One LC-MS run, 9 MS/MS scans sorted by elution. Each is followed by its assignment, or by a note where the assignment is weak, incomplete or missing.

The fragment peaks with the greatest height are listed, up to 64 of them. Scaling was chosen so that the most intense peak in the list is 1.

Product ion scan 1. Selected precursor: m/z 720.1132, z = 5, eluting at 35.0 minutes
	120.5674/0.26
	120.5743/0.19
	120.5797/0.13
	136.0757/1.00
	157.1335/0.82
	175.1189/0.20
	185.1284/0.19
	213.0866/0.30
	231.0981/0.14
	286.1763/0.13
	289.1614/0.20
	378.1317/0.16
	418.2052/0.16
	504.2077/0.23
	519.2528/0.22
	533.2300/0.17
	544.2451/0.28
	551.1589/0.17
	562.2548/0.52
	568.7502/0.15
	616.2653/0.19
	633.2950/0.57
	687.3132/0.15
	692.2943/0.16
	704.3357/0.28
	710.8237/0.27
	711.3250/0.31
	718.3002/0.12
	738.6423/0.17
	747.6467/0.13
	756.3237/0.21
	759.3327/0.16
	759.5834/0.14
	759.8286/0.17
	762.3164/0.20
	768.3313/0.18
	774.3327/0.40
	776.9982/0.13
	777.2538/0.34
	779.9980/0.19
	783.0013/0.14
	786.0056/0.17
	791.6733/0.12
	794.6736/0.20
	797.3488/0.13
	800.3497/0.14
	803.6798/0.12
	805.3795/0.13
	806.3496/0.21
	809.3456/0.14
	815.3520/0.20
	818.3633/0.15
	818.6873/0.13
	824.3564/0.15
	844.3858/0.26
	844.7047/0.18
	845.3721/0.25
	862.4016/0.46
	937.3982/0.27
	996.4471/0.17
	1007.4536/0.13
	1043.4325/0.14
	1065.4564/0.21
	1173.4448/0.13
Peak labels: 175.1189 -> y1 | 289.1614 -> y2 | 418.2052 -> y3 | 519.2528 -> y4 | 633.2950 -> y5 | 704.3357 -> y6 | 805.3795 -> y7 | 862.4016 -> y8 | 797.3488 -> y21+++ | 844.7047 -> y23+++ | 185.1284 -> b2 | 286.1763 -> b3 | 562.2548 -> b5 | 774.3327 -> b7 | 937.3982 -> b8 | 1065.4564 -> b9 | 616.2653 -> y5-NH3 | 844.3858 -> y8-H2O | 845.3721 -> y8-NH3 | 1007.4536 -> y9-H2O | 544.2451 -> b5-H2O | 756.3237 -> b7-H2O | 157.1335 -> a2 | 213.0866 -> internal PD | 231.0981 -> internal TE | 378.1317 -> internal TEM[Oxidation] | 504.2077 -> internal PDYQ | 136.0757 -> imm Y
Leading candidate: ALTEM[Oxidation]PDYQAADERPNNQPTTSTYGTANTENR with an aluminium ion in place of three protons (+23.958 Da) (unlocalised) [40%]

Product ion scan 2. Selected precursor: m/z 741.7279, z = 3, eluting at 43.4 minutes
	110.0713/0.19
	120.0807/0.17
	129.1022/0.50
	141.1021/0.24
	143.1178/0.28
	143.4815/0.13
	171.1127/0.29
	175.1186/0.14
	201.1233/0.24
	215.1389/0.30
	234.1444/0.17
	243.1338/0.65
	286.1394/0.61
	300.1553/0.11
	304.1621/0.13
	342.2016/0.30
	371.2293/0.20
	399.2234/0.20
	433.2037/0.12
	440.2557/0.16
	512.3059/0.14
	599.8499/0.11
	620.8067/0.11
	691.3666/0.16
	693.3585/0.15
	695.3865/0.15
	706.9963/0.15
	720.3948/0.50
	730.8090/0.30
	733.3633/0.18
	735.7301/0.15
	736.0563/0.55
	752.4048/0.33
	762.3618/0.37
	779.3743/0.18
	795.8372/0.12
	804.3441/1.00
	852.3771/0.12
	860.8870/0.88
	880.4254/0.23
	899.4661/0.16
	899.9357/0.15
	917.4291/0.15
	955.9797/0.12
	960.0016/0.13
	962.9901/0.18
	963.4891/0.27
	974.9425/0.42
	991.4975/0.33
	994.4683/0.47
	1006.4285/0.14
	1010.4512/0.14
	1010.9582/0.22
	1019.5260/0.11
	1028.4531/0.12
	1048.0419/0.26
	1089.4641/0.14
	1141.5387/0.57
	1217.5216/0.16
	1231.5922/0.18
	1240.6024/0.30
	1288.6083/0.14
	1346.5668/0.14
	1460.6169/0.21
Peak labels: 234.1444 -> y2 | 695.3865 -> y6 | 1231.5922 -> y10 | 955.9797 -> y16++ | 991.4975 -> y17++ | 1048.0419 -> y18++ | 440.2557 -> b8++ | 691.3666 -> b12++ | 129.1022 -> y1-H2O | 720.3948 -> precursor-CH4SO+++ | 735.7301 -> precursor-H2O+++ | 736.0563 -> precursor-NH3+++ | 110.0713 -> imm H | 120.0807 -> imm F
Leading candidate: KLALTASH[Carbamidomethyl]INQM[Oxidation]FPNIHSK [30%] / KLALTASHINQM[Oxidation]FPNIH[Carbamidomethyl]SK [5%]
The peaks do not settle the modification site.

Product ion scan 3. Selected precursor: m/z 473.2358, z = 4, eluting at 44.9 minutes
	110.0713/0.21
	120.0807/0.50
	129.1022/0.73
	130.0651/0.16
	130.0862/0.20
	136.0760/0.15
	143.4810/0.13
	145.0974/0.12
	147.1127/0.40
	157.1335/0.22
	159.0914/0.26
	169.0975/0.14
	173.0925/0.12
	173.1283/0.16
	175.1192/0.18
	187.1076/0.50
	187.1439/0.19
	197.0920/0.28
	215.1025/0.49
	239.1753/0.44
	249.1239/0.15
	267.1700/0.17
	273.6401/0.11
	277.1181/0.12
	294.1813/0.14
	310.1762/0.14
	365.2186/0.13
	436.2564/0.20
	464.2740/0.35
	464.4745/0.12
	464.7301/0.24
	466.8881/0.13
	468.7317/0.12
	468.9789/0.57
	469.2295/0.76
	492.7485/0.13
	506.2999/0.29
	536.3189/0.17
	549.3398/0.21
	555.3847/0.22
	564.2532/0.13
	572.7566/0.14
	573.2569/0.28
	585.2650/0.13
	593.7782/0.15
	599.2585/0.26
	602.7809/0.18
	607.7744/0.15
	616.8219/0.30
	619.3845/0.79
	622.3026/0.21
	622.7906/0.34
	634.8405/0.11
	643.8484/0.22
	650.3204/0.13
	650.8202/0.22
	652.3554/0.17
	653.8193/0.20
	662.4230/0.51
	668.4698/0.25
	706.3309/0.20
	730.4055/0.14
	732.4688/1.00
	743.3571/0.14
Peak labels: 147.1127 -> y1 | 536.3189 -> y4 | 492.7485 -> y8++ | 593.7782 -> y10++ | 650.3204 -> y11++ | 743.3571 -> y12++ | 129.1022 -> y1-H2O | 130.0862 -> y1-NH3 | 585.2650 -> y10-NH3++ | 468.7317 -> precursor-H2O++++ | 468.9789 -> precursor-NH3++++ | 110.0713 -> imm H | 120.0807 -> imm F | 159.0914 -> imm W | 469.2295 -> precursor-NH3++++ isotope
Leading candidate: KFEWLSDE[Dehydrated]EAHFNKK [15%] / KFEWLSDEE[Dehydrated]AHFNKK [15%]
The peaks do not settle the modification site.

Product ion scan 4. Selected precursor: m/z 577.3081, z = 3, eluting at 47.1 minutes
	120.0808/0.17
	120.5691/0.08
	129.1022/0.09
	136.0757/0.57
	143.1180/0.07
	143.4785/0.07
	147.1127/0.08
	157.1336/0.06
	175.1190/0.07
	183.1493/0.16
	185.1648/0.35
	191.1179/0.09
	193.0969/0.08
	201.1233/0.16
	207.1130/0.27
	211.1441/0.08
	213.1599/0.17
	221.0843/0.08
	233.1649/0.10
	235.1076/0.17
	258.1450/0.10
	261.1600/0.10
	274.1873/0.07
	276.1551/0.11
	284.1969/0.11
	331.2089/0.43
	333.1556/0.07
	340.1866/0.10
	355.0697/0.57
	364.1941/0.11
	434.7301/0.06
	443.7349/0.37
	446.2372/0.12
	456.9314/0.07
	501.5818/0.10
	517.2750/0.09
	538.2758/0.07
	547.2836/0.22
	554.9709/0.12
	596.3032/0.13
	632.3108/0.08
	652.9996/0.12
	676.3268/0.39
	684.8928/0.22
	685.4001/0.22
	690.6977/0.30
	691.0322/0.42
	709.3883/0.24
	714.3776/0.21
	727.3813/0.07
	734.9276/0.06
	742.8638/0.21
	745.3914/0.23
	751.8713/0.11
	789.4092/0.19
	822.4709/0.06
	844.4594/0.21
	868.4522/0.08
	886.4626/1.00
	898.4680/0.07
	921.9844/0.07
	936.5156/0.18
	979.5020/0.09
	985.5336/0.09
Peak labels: 175.1190 -> y1 | 274.1873 -> y2 | 446.2372 -> y3 | 547.2836 -> y4 | 676.3268 -> y5 | 789.4092 -> y6 | 886.4626 -> y7 | 443.7349 -> y7++ | 985.5336 -> y8 | 213.1599 -> b2 | 284.1969 -> b3 | 745.3914 -> b7 | 844.4594 -> b8 | 868.4522 -> y7-H2O | 434.7301 -> y7-H2O++ | 727.3813 -> b7-H2O | 185.1648 -> a2 | 340.1866 -> internal PLE
Leading candidate: LVAVQSM[Oxidation]VPLETD[Carbamidomethyl]VR [65%]

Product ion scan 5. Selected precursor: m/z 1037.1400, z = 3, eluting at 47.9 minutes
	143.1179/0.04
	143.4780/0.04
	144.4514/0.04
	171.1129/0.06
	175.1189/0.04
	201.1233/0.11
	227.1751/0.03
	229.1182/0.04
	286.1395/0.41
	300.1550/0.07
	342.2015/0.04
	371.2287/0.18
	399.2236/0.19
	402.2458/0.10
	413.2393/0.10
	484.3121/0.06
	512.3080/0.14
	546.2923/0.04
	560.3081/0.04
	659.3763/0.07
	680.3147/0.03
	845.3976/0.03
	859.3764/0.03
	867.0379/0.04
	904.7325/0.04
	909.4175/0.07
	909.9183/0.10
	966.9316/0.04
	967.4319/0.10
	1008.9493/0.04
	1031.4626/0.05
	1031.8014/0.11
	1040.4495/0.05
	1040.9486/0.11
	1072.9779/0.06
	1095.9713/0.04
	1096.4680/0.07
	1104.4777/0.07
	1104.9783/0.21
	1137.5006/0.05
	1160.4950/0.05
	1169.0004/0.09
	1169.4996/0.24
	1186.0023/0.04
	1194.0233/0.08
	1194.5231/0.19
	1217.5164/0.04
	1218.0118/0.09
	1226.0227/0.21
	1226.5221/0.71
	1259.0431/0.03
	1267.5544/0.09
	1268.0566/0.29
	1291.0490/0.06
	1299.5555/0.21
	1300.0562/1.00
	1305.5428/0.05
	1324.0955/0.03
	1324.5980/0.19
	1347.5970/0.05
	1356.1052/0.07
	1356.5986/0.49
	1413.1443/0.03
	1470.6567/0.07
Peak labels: 175.1189 -> y1 | 402.2458 -> y3 | 680.3147 -> y10++ | 909.4175 -> y14++ | 966.9316 -> y15++ | 1040.4495 -> y16++ | 1104.4777 -> y17++ | 1169.0004 -> y18++ | 1226.0227 -> y19++ | 1299.5555 -> y20++ | 1356.1052 -> y21++ | 171.1129 -> b2 | 286.1395 -> b3 | 399.2236 -> b4 | 512.3080 -> b5 | 659.3763 -> b6 | 1095.9713 -> y17-NH3++ | 1160.4950 -> y18-NH3++ | 1194.0233 -> y19-CH4SO++ | 1217.5164 -> y19-NH3++ | 1267.5544 -> y20-CH4SO++ | 1291.0490 -> y20-NH3++ | 1324.0955 -> y21-CH4SO++ | 143.1179 -> a2 | 371.2287 -> a4 | 484.3121 -> a5 | 1031.4626 -> precursor-NH3+++ | 300.1550 -> internal ADI | 342.2015 -> internal DIL | 413.2393 -> internal ADIL | 909.9183 -> y14++ isotope | 1031.8014 -> precursor-NH3+++ isotope | 1096.4680 -> y17-NH3++ isotope | 1169.4996 -> y18++ isotope | 1194.5231 -> y19-CH4SO++ isotope | 1218.0118 -> y19-NH3++ isotope
Leading candidate: VADILFNEQM[Oxidation]DETEVEERNEQD[Carbamidomethyl]VQR [20%] / VADILFNEQM[Oxidation]DETEVEERNE[Carbamidomethyl]QDVQR [15%] / VADILFNEQM[Oxidation]DETEVEE[Carbamidomethyl]RNEQDVQR [15%] / VADILFNEQM[Oxidation]DETEVE[Carbamidomethyl]ERNEQDVQR [15%]
The peaks do not settle the modification site.

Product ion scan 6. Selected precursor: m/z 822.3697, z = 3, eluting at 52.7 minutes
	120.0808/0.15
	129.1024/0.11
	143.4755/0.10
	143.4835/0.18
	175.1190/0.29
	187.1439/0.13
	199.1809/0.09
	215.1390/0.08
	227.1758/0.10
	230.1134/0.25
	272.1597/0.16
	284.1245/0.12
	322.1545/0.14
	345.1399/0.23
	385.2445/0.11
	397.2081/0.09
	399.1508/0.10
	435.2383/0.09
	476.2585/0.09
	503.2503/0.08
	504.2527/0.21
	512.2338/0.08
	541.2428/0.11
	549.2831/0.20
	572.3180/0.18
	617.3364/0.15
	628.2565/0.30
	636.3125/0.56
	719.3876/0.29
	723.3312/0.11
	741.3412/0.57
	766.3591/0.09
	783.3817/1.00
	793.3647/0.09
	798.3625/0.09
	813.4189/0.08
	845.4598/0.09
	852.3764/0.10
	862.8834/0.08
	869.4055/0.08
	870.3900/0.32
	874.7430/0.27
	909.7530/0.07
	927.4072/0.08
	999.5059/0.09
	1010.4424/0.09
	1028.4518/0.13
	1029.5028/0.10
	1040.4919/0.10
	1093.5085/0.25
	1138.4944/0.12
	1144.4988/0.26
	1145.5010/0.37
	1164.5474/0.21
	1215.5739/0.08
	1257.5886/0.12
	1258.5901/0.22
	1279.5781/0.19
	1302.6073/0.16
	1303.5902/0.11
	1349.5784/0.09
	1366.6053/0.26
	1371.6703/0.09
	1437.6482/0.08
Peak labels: 175.1190 -> y1 | 322.1545 -> y2 | 435.2383 -> y3 | 549.2831 -> y4 | 636.3125 -> y5 | 783.3817 -> y6 | 1093.5085 -> y9 | 1164.5474 -> y10 | 1279.5781 -> y11 | 1366.6053 -> y12 | 1437.6482 -> y13 | 798.3625 -> y15++ | 862.8834 -> y16++ | 230.1134 -> b2 | 345.1399 -> b3 | 628.2565 -> b6 | 741.3412 -> b7 | 870.3900 -> b8 | 927.4072 -> b9 | 1028.4518 -> b10 | 572.3180 -> y5-CH4SO | 719.3876 -> y6-CH4SO | 766.3591 -> y6-NH3 | 1215.5739 -> y11-CH4SO | 1302.6073 -> y12-CH4SO | 1349.5784 -> y12-NH3 | 723.3312 -> b7-H2O | 852.3764 -> b8-H2O | 1010.4424 -> b10-H2O | 284.1245 -> internal PDA | 397.2081 -> internal PDAI | 399.1508 -> internal DPDA | 120.0808 -> imm F
Leading candidate: TQDPDAIEGTASDAN[Ammonia-loss]NVFSNLM[Oxidation]R [35%] / TQDPDAIEGTASDANN[Ammonia-loss]VFSNLM[Oxidation]R [35%]
The peaks do not settle the modification site.

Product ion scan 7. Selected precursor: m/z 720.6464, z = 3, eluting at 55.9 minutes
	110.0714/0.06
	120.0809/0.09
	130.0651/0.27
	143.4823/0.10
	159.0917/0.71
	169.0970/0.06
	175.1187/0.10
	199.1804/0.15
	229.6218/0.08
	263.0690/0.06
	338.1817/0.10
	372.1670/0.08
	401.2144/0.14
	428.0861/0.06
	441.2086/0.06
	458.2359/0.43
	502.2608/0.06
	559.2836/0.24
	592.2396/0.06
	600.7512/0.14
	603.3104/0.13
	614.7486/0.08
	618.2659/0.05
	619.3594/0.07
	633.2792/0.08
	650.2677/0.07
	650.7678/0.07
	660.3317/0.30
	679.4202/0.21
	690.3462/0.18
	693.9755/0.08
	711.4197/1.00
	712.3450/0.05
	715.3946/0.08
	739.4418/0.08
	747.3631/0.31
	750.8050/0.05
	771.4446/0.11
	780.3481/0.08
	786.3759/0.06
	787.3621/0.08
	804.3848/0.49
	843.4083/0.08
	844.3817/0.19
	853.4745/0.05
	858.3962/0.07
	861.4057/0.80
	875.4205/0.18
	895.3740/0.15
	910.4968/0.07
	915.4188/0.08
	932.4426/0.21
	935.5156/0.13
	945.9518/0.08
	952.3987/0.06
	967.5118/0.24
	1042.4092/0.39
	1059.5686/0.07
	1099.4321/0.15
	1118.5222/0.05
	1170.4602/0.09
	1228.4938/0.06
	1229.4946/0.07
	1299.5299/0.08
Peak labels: 175.1187 -> y1 | 458.2359 -> y3 | 229.6218 -> y3++ | 559.2836 -> y4 | 660.3317 -> y5 | 747.3631 -> y6 | 861.4057 -> y7 | 932.4426 -> y8 | 1118.5222 -> y9 | 372.1670 -> b3 | 633.2792 -> b5 | 780.3481 -> b6 | 895.3740 -> b7 | 1042.4092 -> b8 | 1228.4938 -> b9 | 614.7486 -> b9++ | 1299.5299 -> b10 | 650.2677 -> b10++ | 750.8050 -> b12++ | 441.2086 -> y3-NH3 | 844.3817 -> y7-NH3 | 915.4188 -> y8-NH3 | 263.0690 -> internal DM[Oxidation] | 110.0714 -> imm H | 120.0809 -> imm F | 159.0917 -> imm W | 650.7678 -> b10++ isotope | 1229.4946 -> b9 isotope
Leading candidate: SFHNFFDM[Oxidation]WANSTTPE[Carbamidomethyl]R [75%]

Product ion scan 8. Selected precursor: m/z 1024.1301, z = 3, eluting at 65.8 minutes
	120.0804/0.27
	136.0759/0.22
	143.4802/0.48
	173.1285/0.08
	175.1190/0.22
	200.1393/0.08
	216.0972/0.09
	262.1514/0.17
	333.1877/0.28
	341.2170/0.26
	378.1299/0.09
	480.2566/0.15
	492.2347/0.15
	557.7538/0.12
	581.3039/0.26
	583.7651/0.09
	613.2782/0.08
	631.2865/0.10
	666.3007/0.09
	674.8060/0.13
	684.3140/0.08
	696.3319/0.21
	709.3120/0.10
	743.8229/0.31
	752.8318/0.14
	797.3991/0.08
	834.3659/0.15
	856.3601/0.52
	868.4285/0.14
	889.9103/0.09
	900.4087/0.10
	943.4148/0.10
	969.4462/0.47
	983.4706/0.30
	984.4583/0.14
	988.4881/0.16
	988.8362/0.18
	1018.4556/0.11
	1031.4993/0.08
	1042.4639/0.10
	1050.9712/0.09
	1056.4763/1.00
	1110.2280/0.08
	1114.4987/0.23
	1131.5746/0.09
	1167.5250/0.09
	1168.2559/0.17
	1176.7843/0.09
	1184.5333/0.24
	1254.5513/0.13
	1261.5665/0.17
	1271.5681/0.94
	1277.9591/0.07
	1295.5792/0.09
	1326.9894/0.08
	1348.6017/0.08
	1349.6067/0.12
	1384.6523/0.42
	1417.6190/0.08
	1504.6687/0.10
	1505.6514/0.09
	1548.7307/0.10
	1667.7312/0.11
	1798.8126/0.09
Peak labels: 175.1190 -> y1 | 262.1514 -> y2 | 333.1877 -> y3 | 480.2566 -> y4 | 581.3039 -> y5 | 696.3319 -> y6 | 856.3601 -> y7 | 969.4462 -> y8 | 1056.4763 -> y9 | 1184.5333 -> y10 | 1271.5681 -> y11 | 1384.6523 -> y12 | 900.4087 -> b16++ | 583.7651 -> y10-H2O++ | 1254.5513 -> y11-NH3 | 684.3140 -> y12-NH3++ | 1505.6514 -> b14-H2O | 1042.4639 -> b19-H2O++ | 1018.4556 -> precursor-NH3+++ | 216.0972 -> internal SQ | 120.0804 -> imm F | 136.0759 -> imm Y
Leading candidate: M[Oxidation]S[Formyl]TLHALADMFSSSYLSQSLC[Carbamidomethyl]DTFASR [35%] / M[Oxidation]ST[Formyl]LHALADMFSSSYLSQSLC[Carbamidomethyl]DTFASR [30%] / [Formyl]-M[Oxidation]STLHALADMFSSSYLSQSLC[Carbamidomethyl]DTFASR [5%]
The peaks do not settle the modification site.

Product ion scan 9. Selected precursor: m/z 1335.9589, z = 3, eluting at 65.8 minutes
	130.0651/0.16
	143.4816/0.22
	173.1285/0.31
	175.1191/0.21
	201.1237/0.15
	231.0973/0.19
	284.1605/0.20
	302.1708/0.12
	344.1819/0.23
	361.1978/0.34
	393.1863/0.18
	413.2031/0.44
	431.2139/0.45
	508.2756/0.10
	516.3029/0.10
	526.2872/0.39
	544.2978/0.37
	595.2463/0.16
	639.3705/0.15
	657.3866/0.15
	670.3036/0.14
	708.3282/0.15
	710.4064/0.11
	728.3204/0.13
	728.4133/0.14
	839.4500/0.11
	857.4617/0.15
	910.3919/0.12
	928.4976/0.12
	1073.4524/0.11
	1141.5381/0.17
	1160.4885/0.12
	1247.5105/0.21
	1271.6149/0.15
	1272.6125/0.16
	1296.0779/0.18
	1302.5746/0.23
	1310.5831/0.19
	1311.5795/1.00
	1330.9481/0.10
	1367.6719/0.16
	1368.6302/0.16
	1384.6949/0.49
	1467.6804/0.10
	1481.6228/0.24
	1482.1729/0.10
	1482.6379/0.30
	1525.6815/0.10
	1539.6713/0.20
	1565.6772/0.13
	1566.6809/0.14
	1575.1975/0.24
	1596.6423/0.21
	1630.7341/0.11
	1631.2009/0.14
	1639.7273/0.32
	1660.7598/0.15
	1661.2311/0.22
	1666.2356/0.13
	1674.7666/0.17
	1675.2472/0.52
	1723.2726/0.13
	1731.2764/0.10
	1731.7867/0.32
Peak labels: 175.1191 -> y1 | 393.1863 -> y2 | 595.2463 -> y4 | 708.3282 -> y5 | 910.3919 -> y7 | 1073.4524 -> y8 | 1160.4885 -> y9 | 1247.5105 -> y10 | 1481.6228 -> y12 | 1596.6423 -> y13 | 1311.5795 -> y22++ | 1482.1729 -> y25++ | 1539.6713 -> y26++ | 1575.1975 -> y27++ | 1639.7273 -> y28++ | 1675.2472 -> y29++ | 1731.7867 -> y30++ | 201.1237 -> b2 | 302.1708 -> b3 | 431.2139 -> b4 | 544.2978 -> b5 | 657.3866 -> b6 | 728.4133 -> b7 | 857.4617 -> b8 | 928.4976 -> b9 | 1271.6149 -> b12 | 1384.6949 -> b13 | 1302.5746 -> y22-H2O++ | 1566.6809 -> y27-NH3++ | 1631.2009 -> y28-NH3++ | 1666.2356 -> y29-H2O++ | 1723.2726 -> y30-NH3++ | 284.1605 -> b3-H2O | 413.2031 -> b4-H2O | 526.2872 -> b5-H2O | 639.3705 -> b6-H2O | 710.4064 -> b7-H2O | 839.4500 -> b8-H2O | 1367.6719 -> b13-NH3 | 173.1285 -> a2 | 516.3029 -> a5 | 231.0973 -> internal TE | 344.1819 -> internal ITE | 670.3036 -> internal PSEQID | 1272.6125 -> b12 isotope | 1482.6379 -> y12 isotope
Leading candidate: SITEIIAEADNNIPSEQIDKDIDSFSSYSDISDW[Dioxidation]R [85%]
PTMs: dioxidation on W34 | Matched intensity: 79% | Backbone bonds with an ion: 21 of 34 | Protein's organism: Caenorhabditis elegans

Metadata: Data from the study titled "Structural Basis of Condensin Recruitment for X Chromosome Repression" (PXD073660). The sample was prepared from Caenorhabditis elegans. Experimental condition: treatment: BS3 cross-linking; dose: 0.5 mM BS3; extract: in-gel trypsin digest of cross-linked bands. The proteins underwent trypsin digestion. Instrument used: Orbitrap Ascend.